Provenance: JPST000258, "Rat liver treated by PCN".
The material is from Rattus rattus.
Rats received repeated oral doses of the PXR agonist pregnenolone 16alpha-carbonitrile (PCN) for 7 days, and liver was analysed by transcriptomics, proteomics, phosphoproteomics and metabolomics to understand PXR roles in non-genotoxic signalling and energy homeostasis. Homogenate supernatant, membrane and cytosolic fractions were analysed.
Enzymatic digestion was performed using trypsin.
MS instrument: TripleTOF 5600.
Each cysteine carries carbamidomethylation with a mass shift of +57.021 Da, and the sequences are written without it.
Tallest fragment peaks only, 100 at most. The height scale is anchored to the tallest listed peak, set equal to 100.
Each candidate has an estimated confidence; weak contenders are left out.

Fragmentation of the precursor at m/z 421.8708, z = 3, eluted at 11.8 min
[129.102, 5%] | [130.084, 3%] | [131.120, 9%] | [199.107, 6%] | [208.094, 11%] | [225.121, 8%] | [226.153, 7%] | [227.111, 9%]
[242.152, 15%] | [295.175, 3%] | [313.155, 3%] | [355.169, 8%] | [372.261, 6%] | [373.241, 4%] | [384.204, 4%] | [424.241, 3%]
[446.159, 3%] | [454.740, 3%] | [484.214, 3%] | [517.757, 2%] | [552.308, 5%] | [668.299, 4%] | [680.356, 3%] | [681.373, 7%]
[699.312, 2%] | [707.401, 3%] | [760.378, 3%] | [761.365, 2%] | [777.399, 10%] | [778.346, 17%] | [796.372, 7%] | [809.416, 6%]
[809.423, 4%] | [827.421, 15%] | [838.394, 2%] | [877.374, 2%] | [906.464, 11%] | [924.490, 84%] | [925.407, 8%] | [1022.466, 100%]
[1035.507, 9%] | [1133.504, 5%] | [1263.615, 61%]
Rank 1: LQPEQES[Phospho]PKK - 99%
Modifications: phosphorylation on S7; Elemental formula: C51H87N14O21P; Monoisotopic mass: 1262.5908 Da; Protein match: Apoptotic chromatin condensation inducer in the nucleus (Acin1, E9PST5); Location: 724-733
Matched peaks:
y8	1022.466
y8-H3PO4	924.490
y6-H2O	778.346
y7-H3PO4	827.421
b2	242.152
b2-NH3	225.121
y7	925.407
y6	796.372
y3	372.261
y1-H2O	129.102
y9-NH3	1133.504
y5	668.299
y1-NH3	130.084